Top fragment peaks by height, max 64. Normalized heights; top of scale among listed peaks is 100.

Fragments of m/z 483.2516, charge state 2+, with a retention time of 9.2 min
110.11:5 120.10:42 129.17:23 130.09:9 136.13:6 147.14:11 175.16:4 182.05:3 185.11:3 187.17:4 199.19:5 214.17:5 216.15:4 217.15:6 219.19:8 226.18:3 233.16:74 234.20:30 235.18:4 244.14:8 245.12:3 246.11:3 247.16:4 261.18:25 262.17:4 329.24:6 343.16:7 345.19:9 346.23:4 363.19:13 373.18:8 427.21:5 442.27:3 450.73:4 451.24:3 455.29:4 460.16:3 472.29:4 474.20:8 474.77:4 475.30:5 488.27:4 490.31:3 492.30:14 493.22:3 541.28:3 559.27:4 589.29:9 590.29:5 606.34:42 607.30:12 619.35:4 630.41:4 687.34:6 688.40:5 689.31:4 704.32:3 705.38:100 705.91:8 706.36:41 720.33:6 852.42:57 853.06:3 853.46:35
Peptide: IFVNEESK
Match confidence: confident, 99%
Could also be: n/a
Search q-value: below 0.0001
Taxon: Nitrosopumilus maritimus
Neutral mass: 964.489 Da
Order not shown by the fragments: none
What each peak is: 120.10: imm. F; 129.17: y(1)-H2O; 147.14: y(1); 216.15: y(2)-H2O; 217.15: y(2)-NH3; 233.16: a(2); 234.20: y(2); 261.18: b(2); 345.19: y(3)-H2O; 363.19: y(3); 492.30: y(4); 493.22: y(4) iso1; 589.29: y(5)-NH3; 606.34: y(5); 607.30: y(5) iso1; 687.34: y(6)-H2O; 705.38: y(6); 852.42: y(7)

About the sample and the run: The biological material was derived from Nitrosopumilus maritimus SCM1. The study asks how growth temperature and iron availability interact to shape iron requirements and iron use efficiency in the marine ammonia-oxidizing archaeon Nitrosopumilus maritimus SCM1. Cultures were grown at 23, 27 and 32 °C under low-iron (250 nM) and high-iron (1.25 µM) conditions, and whole-cell proteomes were compared. Sample conditions: strain: SCM1; material: whole cells; medium: trace metal clean medium with 1 mM ammonia. The proteins had been digested by trypsin. Data acquired on Orbitrap Fusion. Expect fragment mass errors of up to 0.5 m/z.